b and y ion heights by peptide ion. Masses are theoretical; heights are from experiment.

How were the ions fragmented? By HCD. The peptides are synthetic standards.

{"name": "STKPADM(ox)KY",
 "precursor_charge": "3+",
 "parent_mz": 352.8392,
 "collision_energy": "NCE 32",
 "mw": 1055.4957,
 "peaks": [[740.328,1.000,"y6"],[310.176,0.363,"y2"],[370.668,0.357,"y6^2+"],[457.212,0.332,"y3"],[182.081,0.307,"y1"],[643.276,0.189,"y5"],[572.238,0.186,"y4"],[189.087,0.117,"b2"],[434.715,0.112,"y7^2+"],[414.235,0.054,"b4"],[317.182,0.048,"b3"]]}

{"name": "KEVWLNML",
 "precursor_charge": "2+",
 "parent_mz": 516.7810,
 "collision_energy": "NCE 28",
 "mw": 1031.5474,
 "peaks": [[132.102,1.000,"y1"],[770.420,0.304,"b6"],[901.460,0.153,"b7"],[263.142,0.147,"y2"],[656.377,0.124,"b5"],[357.213,0.097,"b3"],[543.293,0.096,"b4"],[377.185,0.038,"y3"],[385.713,0.037,"b6^2+"],[451.234,0.024,"b7^2+"],[676.349,0.018,"y5"],[490.269,0.016,"y4"],[258.145,0.015,"b2"],[328.692,0.011,"b5^2+"]]}

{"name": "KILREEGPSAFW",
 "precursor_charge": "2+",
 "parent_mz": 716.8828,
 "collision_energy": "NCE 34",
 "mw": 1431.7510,
 "peaks": [[205.097,1.000,"y1"],[352.166,0.706,"y2"],[1081.600,0.557,"b10"],[541.304,0.503,"b10^2+"],[505.785,0.323,"b9^2+"],[769.457,0.218,"b6"],[826.478,0.214,"b7"],[1228.668,0.170,"b11"],[614.838,0.135,"b11^2+"],[1191.579,0.125,"y10"],[1010.563,0.122,"b9"],[462.269,0.107,"b8^2+"],[511.371,0.098,"b4"],[640.414,0.067,"b5"],[413.743,0.064,"b7^2+"],[242.186,0.039,"b2"],[1078.495,0.039,"y9"],[1304.663,0.030,"y11"],[923.531,0.026,"b8"],[607.287,0.026,"y5"],[355.270,0.020,"b3"],[664.309,0.014,"y6"],[423.203,0.007,"y3"]]}

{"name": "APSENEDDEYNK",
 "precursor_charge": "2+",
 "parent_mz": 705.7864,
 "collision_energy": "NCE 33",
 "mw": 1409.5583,
 "peaks": [[670.268,1.000,"y11^2+"],[1242.476,0.727,"y10"],[1026.401,0.670,"y8"],[261.156,0.502,"y2"],[169.097,0.336,"b2"],[783.316,0.320,"y6"],[1155.444,0.314,"y9"],[147.113,0.304,"y1"],[424.219,0.228,"y3"],[912.358,0.221,"y7"]]}

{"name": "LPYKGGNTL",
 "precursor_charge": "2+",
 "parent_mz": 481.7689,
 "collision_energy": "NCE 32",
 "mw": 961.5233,
 "peaks": [[425.227,1.000,"y8^2+"],[849.446,0.633,"y8"],[752.394,0.583,"y7"],[589.330,0.244,"y6"],[416.222,0.238,"b8^2+"],[132.102,0.195,"y1"],[831.436,0.163,"b8"],[233.150,0.134,"y2"],[211.144,0.131,"b2"],[730.388,0.104,"b7"],[616.345,0.030,"b6"],[461.235,0.019,"y5"],[374.207,0.016,"b3"]]}

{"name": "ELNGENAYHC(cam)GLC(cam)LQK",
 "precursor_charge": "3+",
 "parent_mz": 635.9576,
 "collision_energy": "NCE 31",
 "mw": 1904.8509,
 "peaks": [[832.369,1.000,"y14^2+"],[775.348,0.990,"y13^2+"],[682.316,0.840,"y11^2+"],[1015.481,0.649,"y8"],[878.422,0.648,"y7"],[508.244,0.450,"y8^2+"],[147.113,0.413,"y1"],[243.134,0.401,"b2"],[589.776,0.391,"y9^2+"],[625.294,0.378,"y10^2+"],[548.286,0.323,"y4"],[718.392,0.322,"y6"],[275.171,0.269,"y2"],[388.255,0.219,"y3"],[1178.545,0.212,"y9"],[746.837,0.149,"y12^2+"],[816.351,0.088,"b14^2+"],[1363.625,0.058,"y11"],[543.241,0.049,"b5"],[414.198,0.048,"b4"],[661.370,0.041,"y5"]]}

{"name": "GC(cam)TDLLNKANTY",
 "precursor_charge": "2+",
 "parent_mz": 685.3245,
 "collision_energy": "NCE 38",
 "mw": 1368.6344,
 "peaks": [[218.059,1.000,"b2"],[283.129,0.490,"y2"],[182.081,0.487,"y1"],[596.304,0.297,"y5"],[710.347,0.289,"y6"],[434.134,0.239,"b4"],[823.431,0.191,"y7"],[547.218,0.174,"b5"],[319.107,0.111,"b3"],[973.477,0.109,"b9"],[936.515,0.079,"y8"],[660.302,0.065,"b6"],[1087.520,0.064,"b10"],[1152.589,0.045,"y10"],[1051.542,0.044,"y9"],[902.440,0.030,"b8"],[774.345,0.027,"b7"],[397.172,0.025,"y3"]]}

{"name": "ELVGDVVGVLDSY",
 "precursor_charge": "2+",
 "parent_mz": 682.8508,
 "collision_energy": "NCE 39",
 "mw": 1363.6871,
 "peaks": [[182.081,1.000,"y1"],[269.113,0.662,"y2"],[243.134,0.298,"b2"],[514.251,0.155,"b5"],[342.202,0.119,"b3"],[613.319,0.115,"b6"],[399.224,0.090,"b4"],[769.409,0.087,"b8"],[384.140,0.041,"y3"],[712.388,0.023,"b7"],[752.383,0.014,"y7"],[868.477,0.014,"b9"],[653.314,0.006,"y6"]]}

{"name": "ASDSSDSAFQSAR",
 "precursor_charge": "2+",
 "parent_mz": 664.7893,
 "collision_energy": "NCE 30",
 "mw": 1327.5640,
 "peaks": [[968.443,1.000,"y9"],[881.411,0.954,"y8"],[608.315,0.945,"y5"],[766.384,0.928,"y7"],[679.352,0.674,"y6"],[333.188,0.581,"y3"],[1055.475,0.559,"y10"],[461.247,0.475,"y4"],[1170.502,0.435,"y11"],[159.076,0.368,"b2"],[274.103,0.289,"b3"],[361.135,0.251,"b4"],[175.119,0.192,"y1"],[246.156,0.161,"y2"],[563.194,0.117,"b6"],[448.167,0.068,"b5"],[629.271,0.065,"y12^2+"],[721.263,0.063,"b8"],[528.241,0.041,"y10^2+"]]}